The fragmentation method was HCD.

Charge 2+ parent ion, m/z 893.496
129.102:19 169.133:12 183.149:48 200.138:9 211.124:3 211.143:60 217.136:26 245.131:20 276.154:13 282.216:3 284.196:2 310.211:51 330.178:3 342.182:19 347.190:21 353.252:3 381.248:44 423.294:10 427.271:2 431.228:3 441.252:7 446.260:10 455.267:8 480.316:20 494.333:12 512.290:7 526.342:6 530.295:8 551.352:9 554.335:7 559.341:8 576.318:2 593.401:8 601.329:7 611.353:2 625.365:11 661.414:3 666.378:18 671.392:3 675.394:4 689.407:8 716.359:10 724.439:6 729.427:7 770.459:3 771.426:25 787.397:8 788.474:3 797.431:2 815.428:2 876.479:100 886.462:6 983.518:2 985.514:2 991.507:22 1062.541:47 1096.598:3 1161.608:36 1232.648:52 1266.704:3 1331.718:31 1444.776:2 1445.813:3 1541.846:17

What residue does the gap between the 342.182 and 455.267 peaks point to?
The gap amounts to 113.085; the matching residue is leucine or isoleucine (L/I) at residue mass 113.084.

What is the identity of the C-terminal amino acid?
E (glutamate).

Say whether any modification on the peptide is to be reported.
Nope.

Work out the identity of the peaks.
[(183.15, "PI-CO internal"), (200.14, "AK internal"), (211.14, "PI internal"), (217.14, "a2"), (245.13, "b2"), (276.15, "y2"), (284.20, "IVA internal"), (310.21, "PIV internal"), (342.18, "b3"), (347.19, "y3"), (381.25, "PIVA internal"), (427.27, "a4"), (431.23, "PGYL internal"), (441.25, "MPIV internal"), (446.26, "y4"), (455.27, "b4"), (480.32, "PIVAV internal"), (526.34, "a5"), (530.30, "PGYLV internal"), (551.35, "PIVAVA internal"), (554.34, "b5"), (559.34, "y5"), (601.33, "PGYLVA internal"), (625.37, "b6"), (724.44, "b7"), (771.43, "y15++"), (876.48, "y8"), (991.51, "y9"), (1062.54, "y10"), (1161.61, "y11"), (1232.65, "y12"), (1331.72, "y13"), (1541.85, "y15")]

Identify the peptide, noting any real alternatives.
IMPIVAVADPGYLVAKE
Match probability: 0.99

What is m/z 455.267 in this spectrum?
m/z 455.267, ion b4, the first 4 residues (IMPI), charge 1+.